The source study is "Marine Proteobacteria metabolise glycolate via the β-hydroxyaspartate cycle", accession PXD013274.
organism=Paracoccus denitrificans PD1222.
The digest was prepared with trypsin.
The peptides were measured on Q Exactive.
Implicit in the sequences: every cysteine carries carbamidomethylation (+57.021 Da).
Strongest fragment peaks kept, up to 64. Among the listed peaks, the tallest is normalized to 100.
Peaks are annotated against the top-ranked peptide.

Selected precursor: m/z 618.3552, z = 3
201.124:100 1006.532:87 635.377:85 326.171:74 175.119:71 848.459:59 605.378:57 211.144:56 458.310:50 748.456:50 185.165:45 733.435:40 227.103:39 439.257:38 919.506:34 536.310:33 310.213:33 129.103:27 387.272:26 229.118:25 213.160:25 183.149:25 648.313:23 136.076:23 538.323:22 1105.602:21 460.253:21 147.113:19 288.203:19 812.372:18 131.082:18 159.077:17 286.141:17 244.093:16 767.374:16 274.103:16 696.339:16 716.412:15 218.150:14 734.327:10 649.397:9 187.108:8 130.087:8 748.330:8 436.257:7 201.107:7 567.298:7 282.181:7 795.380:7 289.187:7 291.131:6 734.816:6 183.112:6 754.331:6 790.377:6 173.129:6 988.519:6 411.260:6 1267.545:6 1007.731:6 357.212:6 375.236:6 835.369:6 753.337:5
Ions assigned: 175.119: y1 +R | 288.203: y2 +I | 387.272: y3 +V | 458.310: y4 +A | 605.378: y5 +F | 733.435: y6 +Q | 848.459: y7 +D | 919.506: y8 +A | 460.253: y8²⁺ | 1006.532: y9 +S | 1105.602: y10 +V | 211.144: b2 +PL | 310.213: b3 +V | 536.310: b5 +PE | 635.377: b6 +V | 748.456: b7 +L | 716.412: y6-NH3 | 988.519: y9-H2O | 183.149: a2 | 131.082: internal SA-CO | 159.077: internal SA | 185.165: internal LV-CO | 187.108: internal VS | 201.124: internal EV-CO | 213.160: internal LV | 227.103: internal PE | 229.118: internal EV | 244.093: internal DQ | 274.103: internal SAD | 326.171: internal VPE | 439.257: internal LVPE | 538.323: internal PEVLV
Putative peptide: PLVPEVLVSADQFAVIR
P(correct): 99%
Calculated monoisotopic mass: 1852.0458 Da; Mass error: -1.1 ppm; Bond coverage: 14 of 16; Species: Paracoccus denitrificans; Residues the ladder does not order: P1-L2, P4-E5